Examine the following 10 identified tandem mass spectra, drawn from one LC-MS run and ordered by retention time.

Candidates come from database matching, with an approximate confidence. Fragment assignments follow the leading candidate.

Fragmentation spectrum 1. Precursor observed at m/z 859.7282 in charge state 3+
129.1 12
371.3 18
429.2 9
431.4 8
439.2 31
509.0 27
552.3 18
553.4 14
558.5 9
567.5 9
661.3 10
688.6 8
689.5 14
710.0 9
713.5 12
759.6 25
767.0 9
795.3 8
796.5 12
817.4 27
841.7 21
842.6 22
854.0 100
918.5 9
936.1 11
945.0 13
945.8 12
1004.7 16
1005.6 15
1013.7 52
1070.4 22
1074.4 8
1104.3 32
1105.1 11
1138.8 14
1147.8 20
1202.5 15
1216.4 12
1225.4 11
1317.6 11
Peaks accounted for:
ion	m/z
y3 +SHK	371.3
y6 +LND	713.5
y8++ +FR	509.0
y10 +AD	1202.5
y16++	945.0
y17++ +H	1013.7
y18++ +L	1070.4
b4	439.2
b5 +L	552.3
b6 +H	689.5
b8 +ND	918.5
b10++ +SQ	567.5
b12++ +IE	688.6
b19++	1104.3
b20++ +S	1147.8
b21++ +H	1216.4
y1-H2O	129.1
y16-H2O++	936.1
y17-H2O++	1004.7
a6	661.3
y19+++ or b20-H2O+++	759.6
y19++ or b20-H2O++	1138.8
precursor-H2O+++	854.0
Interpretation: (ac)-SGDHLHNDSQIEADFRLNDSHK
Match confidence: secure
Next best: none
Chemical formula: C107H161N35O40; Monoisotopic mass: 2576.1640 Da; Precursor error: -0.5 ppm; Bonds covered: 11 of 21

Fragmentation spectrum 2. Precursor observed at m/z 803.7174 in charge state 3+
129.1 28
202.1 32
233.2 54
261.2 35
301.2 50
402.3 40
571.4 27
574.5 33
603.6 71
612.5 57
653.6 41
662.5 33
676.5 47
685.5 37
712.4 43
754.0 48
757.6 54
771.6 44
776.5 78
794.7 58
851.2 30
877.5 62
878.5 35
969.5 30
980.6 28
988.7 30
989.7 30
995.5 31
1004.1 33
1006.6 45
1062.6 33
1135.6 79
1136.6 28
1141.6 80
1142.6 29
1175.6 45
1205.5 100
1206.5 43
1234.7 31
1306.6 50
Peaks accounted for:
ion	m/z
y6	676.5
y8 +SN	877.5
y9 +E	1006.6
y10 +E	1135.6
y11 +V	1234.7
b2 +M(ox)L	261.2
b10	1062.6
b11 +L	1175.6
y1-H2O	129.1
a2	233.2
y8 13C	878.5
y10 13C	1136.6
Interpretation: M(ox)LSSEPKDSALVEESNGTLEEK
Match confidence: probable
Next best: none
Chemical formula: C99H165N25O42S; Monoisotopic mass: 2408.1265 Da; Precursor error: +1.6 ppm; Bonds covered: 7 of 21

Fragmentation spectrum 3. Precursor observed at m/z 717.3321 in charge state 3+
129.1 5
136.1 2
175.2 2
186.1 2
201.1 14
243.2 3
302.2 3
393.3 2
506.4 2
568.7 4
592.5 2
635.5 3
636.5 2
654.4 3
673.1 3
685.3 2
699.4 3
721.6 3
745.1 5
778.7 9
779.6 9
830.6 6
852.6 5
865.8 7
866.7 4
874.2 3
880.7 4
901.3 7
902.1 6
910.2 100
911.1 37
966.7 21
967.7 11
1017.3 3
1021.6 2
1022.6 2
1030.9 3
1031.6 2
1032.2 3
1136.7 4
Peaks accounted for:
ion	m/z
b3 +RHV	393.3
b4 +L	506.4
b5 +E	635.5
b11++	721.6
b12++ +D	778.7
b13++ +F	852.6
b14++ +D	910.2
b15++ +L	966.7
b16++ +E	1030.9
y2-H2O	201.1
a1	129.1
Y immonium	136.1
Interpretation: RHVLEYNEERDDFDLEA
Match confidence: secure
Next best: none
Chemical formula: C92H136N26O34; Monoisotopic mass: 2148.9712 Da; Precursor error: +1.5 ppm; Bonds covered: 9 of 16

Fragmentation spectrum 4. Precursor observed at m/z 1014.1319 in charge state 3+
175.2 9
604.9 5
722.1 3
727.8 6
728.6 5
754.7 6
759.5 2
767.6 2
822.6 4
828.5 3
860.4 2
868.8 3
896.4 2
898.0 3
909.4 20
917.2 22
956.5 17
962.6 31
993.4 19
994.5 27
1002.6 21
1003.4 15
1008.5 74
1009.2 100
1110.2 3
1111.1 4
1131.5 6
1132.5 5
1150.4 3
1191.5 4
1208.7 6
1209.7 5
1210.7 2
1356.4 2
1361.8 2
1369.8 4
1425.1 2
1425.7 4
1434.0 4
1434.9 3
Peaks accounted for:
ion	m/z
y1 +R	175.2
y6	822.6
y9 +EQE	1208.7
y9++	604.9
y12++ +PLD	767.6
y17+++	727.8
y21+++	909.4
b7	860.4
b9 +RD	1131.5
b12++ +YGR	754.7
b15++ +PLD	917.2
b18++ +EQE	1110.2
b23++	1434.0
b23+++	956.5
y9-NH3	1191.5
precursor-H2O+++	1008.5
y9 13C	1209.7
Interpretation: SLDNEWDRDYGRPLDEQESQFRER
Match confidence: probable
Next best: none
Chemical formula: C128H190N40O47; Monoisotopic mass: 3039.3707 Da; Precursor error: +1.0 ppm; Bonds covered: 7 of 23

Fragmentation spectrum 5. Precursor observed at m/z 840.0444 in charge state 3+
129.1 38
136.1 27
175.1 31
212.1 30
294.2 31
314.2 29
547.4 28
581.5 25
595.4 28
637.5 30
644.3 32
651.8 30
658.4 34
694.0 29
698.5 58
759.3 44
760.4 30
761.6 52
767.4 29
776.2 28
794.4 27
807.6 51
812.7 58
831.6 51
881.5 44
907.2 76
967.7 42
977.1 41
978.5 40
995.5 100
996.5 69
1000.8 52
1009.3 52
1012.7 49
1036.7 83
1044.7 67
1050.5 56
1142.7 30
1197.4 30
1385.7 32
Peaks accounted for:
ion	m/z
y7	881.5
y9++ +PD	547.4
y13++	776.2
b13++	761.6
b17++	1009.3
y1-H2O	129.1
y10-H2O++	595.4
Y immonium	136.1
Interpretation: EEFEKASM(ox)DVENPDYSEEILK
Match confidence: probable
Next best: none
Chemical formula: C108H164N24O43S; Monoisotopic mass: 2517.1105 Da; Precursor error: +0.4 ppm; Bonds covered: 5 of 20

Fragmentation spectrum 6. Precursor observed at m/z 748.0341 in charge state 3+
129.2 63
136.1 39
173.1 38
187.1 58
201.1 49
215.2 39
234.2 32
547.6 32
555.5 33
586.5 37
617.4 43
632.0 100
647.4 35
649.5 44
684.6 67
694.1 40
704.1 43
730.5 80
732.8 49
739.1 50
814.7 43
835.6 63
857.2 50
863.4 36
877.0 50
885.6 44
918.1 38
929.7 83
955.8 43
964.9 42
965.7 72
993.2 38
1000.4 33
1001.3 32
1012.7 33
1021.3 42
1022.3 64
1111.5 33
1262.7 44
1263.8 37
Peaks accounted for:
ion	m/z
y2 +SK	234.2
y11	1262.7
y11++	632.0
y13++ +SD	732.8
y14++ +Y	814.7
y16++ +DD	929.7
y17++ +A	964.9
y18++ +I	1021.3
b2 +VT	201.1
y1-H2O	129.2
a2	173.1
Y immonium	136.1
y11 13C	1263.8
Interpretation: VTIADDYSDPFDAKNDLKSK
Match confidence: probable
Next best: none
Chemical formula: C98H152N24O36; Monoisotopic mass: 2241.0801 Da; Precursor error: +0.2 ppm; Bonds covered: 7 of 19

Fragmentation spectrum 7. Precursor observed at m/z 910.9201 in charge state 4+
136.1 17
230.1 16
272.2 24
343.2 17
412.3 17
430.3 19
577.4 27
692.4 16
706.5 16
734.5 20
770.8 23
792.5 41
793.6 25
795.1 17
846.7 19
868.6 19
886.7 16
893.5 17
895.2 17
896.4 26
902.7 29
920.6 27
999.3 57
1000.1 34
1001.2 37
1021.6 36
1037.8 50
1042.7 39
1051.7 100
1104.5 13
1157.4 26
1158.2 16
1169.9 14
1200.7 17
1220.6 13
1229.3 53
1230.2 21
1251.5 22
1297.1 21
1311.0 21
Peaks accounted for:
ion	m/z
y2 +PR	272.2
y3 +A	343.2
y4 +S	430.3
y5 +F	577.4
y7 +SQ	792.5
y8 +Q	920.6
y9 +T	1021.6
b19++	1001.2
b20++ +T	1051.7
b23++ +PNS	1200.7
b24++ +G	1229.3
b25++ +Y	1311.0
y4-H2O	412.3
b20-H2O++	1042.7
Y immonium	136.1
y7 13C	793.6
Interpretation: GPANGFRGGYDGYRPSFSNTPNSGYTQSQFSAPR
Match confidence: probable
Next best: none
Chemical formula: C159H226N48O52; Monoisotopic mass: 3639.6516 Da; Precursor error: -0.1 ppm; Bonds covered: 11 of 33

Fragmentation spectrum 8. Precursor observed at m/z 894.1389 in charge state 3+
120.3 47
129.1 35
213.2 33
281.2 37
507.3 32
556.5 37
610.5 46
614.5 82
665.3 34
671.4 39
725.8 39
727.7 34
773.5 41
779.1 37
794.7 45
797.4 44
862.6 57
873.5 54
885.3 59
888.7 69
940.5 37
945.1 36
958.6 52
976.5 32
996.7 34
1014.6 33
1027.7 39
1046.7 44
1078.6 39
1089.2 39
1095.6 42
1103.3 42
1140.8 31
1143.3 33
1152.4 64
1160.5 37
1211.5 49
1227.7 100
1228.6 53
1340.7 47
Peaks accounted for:
ion	m/z
y8	940.5
y9 +S	1027.7
y10 +L	1140.8
y11 +S	1227.7
b8++	507.3
b21++	1211.5
a1 or y1-H2O	129.1
y11++ or b10++	614.5
y13++ or b12++	727.7
b11 or y12	1340.7
y11 13C	1228.6
Interpretation: REPENEEEVDILSLSEPVKINIK
Match confidence: probable
Next best: none
Chemical formula: C116H194N30O42; Monoisotopic mass: 2679.3967 Da; Precursor error: -0.7 ppm; Bonds covered: 6 of 22

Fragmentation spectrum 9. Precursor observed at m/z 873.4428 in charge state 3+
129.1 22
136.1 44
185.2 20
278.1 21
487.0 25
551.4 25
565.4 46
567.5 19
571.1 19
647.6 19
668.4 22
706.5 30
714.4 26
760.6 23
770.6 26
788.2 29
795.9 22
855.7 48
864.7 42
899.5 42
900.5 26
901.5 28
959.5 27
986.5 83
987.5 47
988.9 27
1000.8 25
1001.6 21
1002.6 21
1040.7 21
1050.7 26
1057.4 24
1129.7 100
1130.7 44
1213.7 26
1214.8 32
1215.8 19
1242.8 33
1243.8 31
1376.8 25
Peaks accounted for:
ion	m/z
y4	551.4
y5 +Y	714.4
y7 +AN	899.5
y8 +S	986.5
y10 +NL	1213.7
y11 +Y	1376.8
b2 +LA	185.2
b9	901.5
b10 +V	1000.8
b11 +E	1129.7
b11++	565.4
b12 +I	1242.8
b14++ +YN	760.6
y1-H2O	129.1
Y immonium	136.1
y7 13C	900.5
y8 13C	987.5
b11 13C	1130.7
b12 13C	1243.8
Interpretation: LAVSRTDGTVEIYNLSANYFQEK
Match confidence: secure
Next best: none
Chemical formula: C116H180N30O39; Monoisotopic mass: 2617.3024 Da; Precursor error: +1.6 ppm; Bonds covered: 11 of 22

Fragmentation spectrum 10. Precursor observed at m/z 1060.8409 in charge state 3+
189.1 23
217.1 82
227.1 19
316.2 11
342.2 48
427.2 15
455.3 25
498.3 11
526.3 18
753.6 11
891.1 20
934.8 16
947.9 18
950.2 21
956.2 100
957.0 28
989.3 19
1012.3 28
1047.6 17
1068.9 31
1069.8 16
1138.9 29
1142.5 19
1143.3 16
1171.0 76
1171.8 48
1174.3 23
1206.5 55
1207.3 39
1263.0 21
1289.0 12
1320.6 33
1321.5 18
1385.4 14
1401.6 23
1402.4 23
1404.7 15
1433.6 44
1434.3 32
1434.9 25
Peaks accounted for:
ion	m/z
y12	1404.7
y13++ +T	753.6
y15++ +FQ	891.1
y16++ +L	947.9
y18++ +IE	1068.9
y19++ +F	1142.5
y20++ +G	1171.0
y21++ +A	1206.5
y23++ +DL	1320.6
y25++ +PE	1433.6
y25+++	956.2
b2 +SE	217.1
b3 +V	316.2
a2	189.1
y17++ or b27+++	1012.3
y22++ or b23-H2O++	1263.0
Interpretation: SEVPEDLAGFIELFQTPSHTKESM(ox)TNEK
Match confidence: secure
Next best: none
Chemical formula: C138H214N34O50S; Monoisotopic mass: 3179.4969 Da; Precursor error: +1.3 ppm; Bonds covered: 11 of 27

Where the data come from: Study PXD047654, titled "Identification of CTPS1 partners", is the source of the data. Derived from Homo sapiens. Conditions of this sample: strain: HEK293T; material: cells; extract: GFP-Trap immunoprecipitate, on-bead tryptic digest. Protein cleavage by trypsin. Measured on Orbitrap Fusion (HCD). Fragment tolerance: 0.5 m/z.